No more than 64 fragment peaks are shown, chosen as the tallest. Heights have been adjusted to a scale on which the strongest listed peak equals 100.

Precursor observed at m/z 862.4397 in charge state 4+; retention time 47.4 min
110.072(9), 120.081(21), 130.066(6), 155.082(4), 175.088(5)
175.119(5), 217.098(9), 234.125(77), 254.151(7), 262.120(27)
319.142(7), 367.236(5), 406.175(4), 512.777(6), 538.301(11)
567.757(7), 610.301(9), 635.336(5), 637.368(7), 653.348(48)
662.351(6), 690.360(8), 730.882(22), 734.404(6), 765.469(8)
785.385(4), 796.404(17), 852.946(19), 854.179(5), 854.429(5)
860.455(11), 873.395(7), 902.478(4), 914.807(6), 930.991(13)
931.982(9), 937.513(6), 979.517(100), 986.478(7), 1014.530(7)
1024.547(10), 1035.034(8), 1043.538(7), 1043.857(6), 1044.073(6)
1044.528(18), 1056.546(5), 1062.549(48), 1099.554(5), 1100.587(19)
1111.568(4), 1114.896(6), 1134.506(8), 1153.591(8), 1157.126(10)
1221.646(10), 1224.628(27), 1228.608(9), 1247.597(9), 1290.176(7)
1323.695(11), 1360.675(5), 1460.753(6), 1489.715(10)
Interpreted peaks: 175.119 -> y1, 538.301 -> y4, 637.368 -> y5, 765.469 -> y6, 937.513 -> y8, 1024.547 -> y9, 512.777 -> y9^2+, 1153.591 -> y10, 1224.628 -> y11, 1323.695 -> y12, 662.351 -> y12^2+, 1460.753 -> y13, 730.882 -> y13^2+, 796.404 -> y14^2+, 852.946 -> y15^2+, 902.478 -> y16^2+, 930.991 -> y17^2+, 979.517 -> y18^2+, 653.348 -> y18^3+, 1100.587 -> y20^2+, 1157.126 -> y21^2+, 1221.646 -> y22^2+, 1290.176 -> y23^2+, 860.455 -> y23^3+, 914.807 -> y24^3+, 1014.530 -> y26^3+, 1043.538 -> y27^3+, 1062.549 -> y28^3+, 1111.568 -> y29^3+, 262.120 -> b2, 319.142 -> b3, 406.175 -> b4, 1134.506 -> b9, 567.757 -> b9^2+, 1247.597 -> b10, 1360.675 -> b11, 1489.715 -> b12, 1035.034 -> y19-H2O^2+, 234.125 -> a2, 155.082 -> internal PG, 254.151 -> internal PGV, 367.236 -> internal PGVL, 635.336 -> internal PGVLMH, 110.072 -> Imm-H, 120.081 -> Imm-F
Possible identities:
  NFGSWLYHEILEPGVLMHVAESGDKVYTVR	0.99
Mods: none; Monoisotopic mass: 3445.7129 Da; Intensity explained: 83%; Backbone bonds with an ion: 25 of 29; Taxon: Nitratidesulfovibrio vulgaris; Neutral mass: 3445.730 Da; Order not fixed by the main ion series: W5-L6, G23-D24, Y27-V29

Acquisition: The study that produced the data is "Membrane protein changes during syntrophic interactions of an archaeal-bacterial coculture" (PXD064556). Species listed for the study: Nitratidesulfovibrio vulgaris str. Hildenborough and Methanococcus maripaludis S2. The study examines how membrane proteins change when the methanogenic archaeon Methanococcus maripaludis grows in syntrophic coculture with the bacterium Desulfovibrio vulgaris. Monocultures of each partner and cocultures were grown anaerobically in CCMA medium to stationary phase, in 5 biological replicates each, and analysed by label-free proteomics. Conditions of this sample: material: whole cells; medium: CCMA medium, anaerobic, 37 °C; time: stationary phase. Proteins were subjected to digestion with trypsin. For these measurements the instrument was Orbitrap Exploris 480 and fragmentation was done by HCD.